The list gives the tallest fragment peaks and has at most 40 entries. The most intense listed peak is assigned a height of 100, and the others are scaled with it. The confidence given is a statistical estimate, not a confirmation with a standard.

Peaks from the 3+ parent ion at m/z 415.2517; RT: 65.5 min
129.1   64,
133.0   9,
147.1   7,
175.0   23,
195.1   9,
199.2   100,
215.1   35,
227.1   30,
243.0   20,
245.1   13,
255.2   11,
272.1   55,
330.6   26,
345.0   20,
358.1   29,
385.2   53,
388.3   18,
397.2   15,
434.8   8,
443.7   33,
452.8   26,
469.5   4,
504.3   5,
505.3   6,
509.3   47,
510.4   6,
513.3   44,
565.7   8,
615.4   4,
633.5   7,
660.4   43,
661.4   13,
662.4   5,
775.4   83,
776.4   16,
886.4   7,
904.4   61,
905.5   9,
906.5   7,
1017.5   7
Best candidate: LLLEDFKIPR
Match confidence: 99%
PTMs: none
Molecular formula: C59H98N14O15
Monoisotopic mass: 1242.7336 Da
Matched intensity: 69%
Assigned peaks:
  199.2 a2
  775.4 y6
  904.4 y7
  272.1 y2
  385.2 y3
  509.3 y8^2
  513.3 y4
  660.4 y5
  227.1 b2
  452.8 y7^2
  330.6 y5^2
  175.0 y1
  388.3 y6^2
  776.4 y6+i
  661.4 y5+i
  255.2 y2-NH3
  905.5 y7+i
  565.7 y9^2
  1017.5 y8
  886.4 y7-H2O

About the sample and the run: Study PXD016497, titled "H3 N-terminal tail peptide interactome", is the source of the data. The sample under study is from Xenopus laevis. The proteins were cleaved with trypsin. Acquired on Orbitrap Fusion with HCD. Fragment tolerance: 0.5 m/z.